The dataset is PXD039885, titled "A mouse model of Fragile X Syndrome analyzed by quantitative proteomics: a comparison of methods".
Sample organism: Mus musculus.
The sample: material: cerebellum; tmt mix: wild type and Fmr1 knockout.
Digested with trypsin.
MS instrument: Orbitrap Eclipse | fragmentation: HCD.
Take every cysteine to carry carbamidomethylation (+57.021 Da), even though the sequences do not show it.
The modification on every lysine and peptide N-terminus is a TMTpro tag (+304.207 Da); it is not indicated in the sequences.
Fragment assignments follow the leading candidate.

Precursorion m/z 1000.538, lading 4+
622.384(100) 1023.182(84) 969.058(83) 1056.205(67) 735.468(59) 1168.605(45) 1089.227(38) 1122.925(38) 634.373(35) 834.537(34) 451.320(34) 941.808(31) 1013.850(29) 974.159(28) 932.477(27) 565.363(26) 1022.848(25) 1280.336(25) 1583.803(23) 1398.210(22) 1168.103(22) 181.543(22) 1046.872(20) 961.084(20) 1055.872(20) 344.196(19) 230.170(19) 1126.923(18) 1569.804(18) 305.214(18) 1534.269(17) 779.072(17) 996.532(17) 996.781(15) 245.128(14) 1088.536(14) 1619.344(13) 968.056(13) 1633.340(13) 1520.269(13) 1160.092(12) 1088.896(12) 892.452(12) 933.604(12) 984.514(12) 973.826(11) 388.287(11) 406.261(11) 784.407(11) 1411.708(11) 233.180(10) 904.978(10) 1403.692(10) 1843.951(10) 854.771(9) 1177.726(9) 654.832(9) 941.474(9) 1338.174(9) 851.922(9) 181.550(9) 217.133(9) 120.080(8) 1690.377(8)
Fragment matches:
F immonium: 120.080
cleaved tag: 305.214
internal-PFV: 344.196
b1: 406.261
y1: 451.320
y2: 565.363
y3: 622.384
b3: 634.373
y4: 735.468
b17(3+): 779.072
b10(2+): 784.407
y5: 834.537
b20(3+): 892.452
b12(2+): 904.978
y6: 933.604
b21(3+): 941.474
b22(3+): 973.826
b22(3+) 13C: 974.159
b23(3+): 1022.848
b23(3+) 13C: 1023.182
b24(3+): 1055.872
b24(3+) 13C: 1056.205
b25(3+): 1088.896
b25(3+) 13C: 1089.227
b17(2+): 1168.103
b17(2+) 13C: 1168.605
y8: 1177.726
b20(2+): 1338.174
b21(2+): 1411.708
Candidates, best first:
#1 TLDSWRDEFLIQASPRDPENFPFVVLGNK [0.99]
Chemical formula: C171[13C]14H282N42[15N]4O52
Calculated mass: 3998.1187 Da
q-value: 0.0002
Protein match: Ras-related protein Rab-7a (Rab7a, P51150)
Protein positions: 98-126
Species: Mus musculus
Neutral mass: 3998.123 Da
Order taken from the database: L2-D3, S4-L10, I11-Q12, A13-D17, P18-N20